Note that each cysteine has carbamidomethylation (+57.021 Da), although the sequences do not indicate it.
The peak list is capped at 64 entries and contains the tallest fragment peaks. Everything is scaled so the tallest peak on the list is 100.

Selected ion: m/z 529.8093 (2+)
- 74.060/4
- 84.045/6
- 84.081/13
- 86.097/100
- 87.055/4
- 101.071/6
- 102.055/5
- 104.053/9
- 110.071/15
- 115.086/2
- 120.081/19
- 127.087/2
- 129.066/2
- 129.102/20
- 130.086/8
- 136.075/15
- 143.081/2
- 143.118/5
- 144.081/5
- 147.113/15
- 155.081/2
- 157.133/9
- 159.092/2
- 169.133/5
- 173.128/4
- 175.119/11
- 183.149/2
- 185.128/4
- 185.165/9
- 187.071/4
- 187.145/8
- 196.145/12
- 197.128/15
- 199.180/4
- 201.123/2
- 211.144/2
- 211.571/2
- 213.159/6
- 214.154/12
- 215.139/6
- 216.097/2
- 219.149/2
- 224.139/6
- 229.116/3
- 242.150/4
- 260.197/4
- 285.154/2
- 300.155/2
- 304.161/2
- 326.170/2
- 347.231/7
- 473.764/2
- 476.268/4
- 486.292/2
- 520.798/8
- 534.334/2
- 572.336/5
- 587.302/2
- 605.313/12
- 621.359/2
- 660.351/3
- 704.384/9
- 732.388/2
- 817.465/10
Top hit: QILVEESLK (confident)
Modified residues: none; Monoisotopic mass: 1057.6019 Da; Precursor mass error: +2.0 ppm; Share of listed intensity explained: 57%; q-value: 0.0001; Observed mass: 1057.604 Da; Order not shown by the fragments: Q1-I2
Labelled peaks:
86.097 → L/I immonium
129.102 → y(1)-H2O
147.113 → y(1)
84.081 → K-NH3 immonium
214.154 → a(2)
605.313 → y(5)
817.465 → y(7)
185.165 → LV-CO internal
704.384 → y(6)
520.798 → parent-H2O²⁺
130.086 → y(1)-NH3
347.231 → y(3)
101.071 → a(1)
224.139 → b(2)-H2O
213.159 → LV internal
84.045 → E-H2O immonium
102.055 → E immonium
476.268 → y(4)
260.197 → y(2)
173.128 → SL-CO internal
242.150 → b(2)
587.302 → y(5)-H2O
201.123 → SL internal

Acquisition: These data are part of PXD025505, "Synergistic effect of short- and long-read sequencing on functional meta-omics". Conditions of this sample: organism: human gut metagenome; material: feces; clinical group: healthy; extract: protein fraction from sequential DNA/RNA/protein extraction, in-gel tryptic digest. Enzymatic digestion was performed using trypsin. Instrument of acquisition: Q Exactive HF.